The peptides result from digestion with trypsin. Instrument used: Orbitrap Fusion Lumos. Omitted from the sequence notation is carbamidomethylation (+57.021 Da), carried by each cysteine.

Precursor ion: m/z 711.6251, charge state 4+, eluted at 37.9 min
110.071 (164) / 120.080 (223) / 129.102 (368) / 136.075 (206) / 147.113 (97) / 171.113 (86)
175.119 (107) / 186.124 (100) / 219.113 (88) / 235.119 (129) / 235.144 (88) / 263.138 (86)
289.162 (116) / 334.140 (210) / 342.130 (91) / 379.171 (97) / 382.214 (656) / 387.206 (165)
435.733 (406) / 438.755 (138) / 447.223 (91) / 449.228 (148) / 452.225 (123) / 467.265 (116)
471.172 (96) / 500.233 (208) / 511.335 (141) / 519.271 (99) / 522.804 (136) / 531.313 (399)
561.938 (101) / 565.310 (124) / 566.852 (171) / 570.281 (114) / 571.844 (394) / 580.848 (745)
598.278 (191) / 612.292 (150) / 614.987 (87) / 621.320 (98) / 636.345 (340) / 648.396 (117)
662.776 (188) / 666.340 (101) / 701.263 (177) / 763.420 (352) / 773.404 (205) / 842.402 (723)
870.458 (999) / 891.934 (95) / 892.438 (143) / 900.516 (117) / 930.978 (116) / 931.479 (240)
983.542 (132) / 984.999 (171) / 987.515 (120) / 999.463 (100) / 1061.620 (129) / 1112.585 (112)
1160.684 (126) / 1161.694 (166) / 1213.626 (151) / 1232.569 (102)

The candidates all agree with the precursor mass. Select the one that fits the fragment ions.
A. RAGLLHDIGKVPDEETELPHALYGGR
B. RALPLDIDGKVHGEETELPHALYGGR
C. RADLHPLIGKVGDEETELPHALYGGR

A - RAGLLHDIGKVPDEETELPHALYGGR. The b and y ion matches total 27 for A, 14 for B and 14 for C.

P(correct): 0.99
Ion assignments:
870.458	y8
580.848	b11++
842.402	y15++
382.214	b7++
435.733	y8++
531.313	b10++
571.844	b11-H2O++
763.420	b7
636.345	y6
931.479	b17++ 13C
136.075	immonium Y
773.404	y7
701.263	int(PDEETE)
1161.694	b11 13C
387.206	y7++
110.071	immonium H
1213.626	y11
892.438	y16++ 13C
511.335	b5
438.755	b8++
522.804	b10-NH3++
983.542	y9
1061.620	b10
235.119	int(PH)
1160.684	b11
565.310	y5
452.225	y4
987.515	b18++
648.396	b6
289.162	y3
467.265	b9++
930.978	b17++
1112.585	y10
175.119	y1
561.938	y15+++
186.124	int(GK)
471.172	int(PDEE)
891.934	y16++
342.130	int(PDE)
171.113	int(GL)